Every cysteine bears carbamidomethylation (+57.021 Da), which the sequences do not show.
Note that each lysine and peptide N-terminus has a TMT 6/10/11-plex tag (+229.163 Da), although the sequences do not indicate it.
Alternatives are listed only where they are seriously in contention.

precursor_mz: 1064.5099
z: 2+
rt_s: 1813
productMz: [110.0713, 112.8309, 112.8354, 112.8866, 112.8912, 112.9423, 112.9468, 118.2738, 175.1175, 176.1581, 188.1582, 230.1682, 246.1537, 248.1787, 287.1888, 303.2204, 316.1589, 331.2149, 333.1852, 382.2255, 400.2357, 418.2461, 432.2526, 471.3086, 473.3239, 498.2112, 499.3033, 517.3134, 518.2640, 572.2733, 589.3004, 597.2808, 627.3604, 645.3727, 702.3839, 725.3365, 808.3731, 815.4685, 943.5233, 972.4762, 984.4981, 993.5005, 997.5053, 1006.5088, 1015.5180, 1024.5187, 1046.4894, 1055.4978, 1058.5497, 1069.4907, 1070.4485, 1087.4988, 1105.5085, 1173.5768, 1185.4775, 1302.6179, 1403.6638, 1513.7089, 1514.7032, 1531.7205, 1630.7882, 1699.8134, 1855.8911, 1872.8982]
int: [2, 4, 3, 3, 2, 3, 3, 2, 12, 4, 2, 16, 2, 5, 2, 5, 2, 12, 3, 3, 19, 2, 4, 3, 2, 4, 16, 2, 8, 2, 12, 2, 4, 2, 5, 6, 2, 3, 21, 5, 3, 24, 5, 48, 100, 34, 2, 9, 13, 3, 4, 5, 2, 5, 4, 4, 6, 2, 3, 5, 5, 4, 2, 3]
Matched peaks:
- y1, 175.1175
- intact tag, 230.1682
- y2, 246.1537
- a1, 303.2204
- y3-NH3, 316.1589
- b1, 331.2149
- y3, 333.1852
- b2-H3PO4, 400.2357
- b2, 498.2112
- b3-H3PO4, 499.3033
- y5, 518.2640
- y6-NH3, 572.2733
- y6, 589.3004
- b3, 597.2808
- b4-H3PO4, 627.3604
- y7, 702.3839
- b4, 725.3365
- b5-H2O, 808.3731
- y8, 815.4685
- y9, 943.5233
- b7-H3PO4, 972.4762
- parent-H3PO4 2+, 1015.5180
- parent-H2O 2+, 1055.4978
- y10, 1058.5497
- b7, 1070.4485
- b8-H3PO4, 1087.4988
- y11, 1173.5768
- b8, 1185.4775
- y12, 1302.6179
- y13, 1403.6638
- y14-H2O, 1513.7089
- y14-NH3, 1514.7032
- y14, 1531.7205
- y15, 1630.7882
- y16-H3PO4, 1699.8134
- b16-H3PO4, 1855.8911
Sequences that fit:
  TS(+79.97)VQTEDDQLIAGQSAR, secure
Theoretical neutral mass: 2127.0048 Da
Error: +0.2 ppm
Matched intensity: 65%
Bonds covered: 15 of 16
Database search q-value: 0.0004
Species: Danio rerio
Measured neutral mass: 2127.005 Da
Order not fixed by the main ion series: G13-Q14

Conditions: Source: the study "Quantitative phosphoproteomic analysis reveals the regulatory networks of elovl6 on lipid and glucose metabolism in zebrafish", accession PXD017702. Species sampled: Danio rerio. Liver lysis in 8 M urea, trypsin digestion, TMT labelling and pooling, high-pH reverse-phase fractionation into 6 fractions, IMAC phosphopeptide enrichment; nanoLC (EASY-nLC 1000) Q Exactive Plus DDA, HCD. Sample details: material: liver; extract: IMAC phosphopeptide enrichment; tmt mix: wild type and elovl6 knockout livers. The proteins had been digested by trypsin. Run on Q Exactive Plus, fragmented with HCD.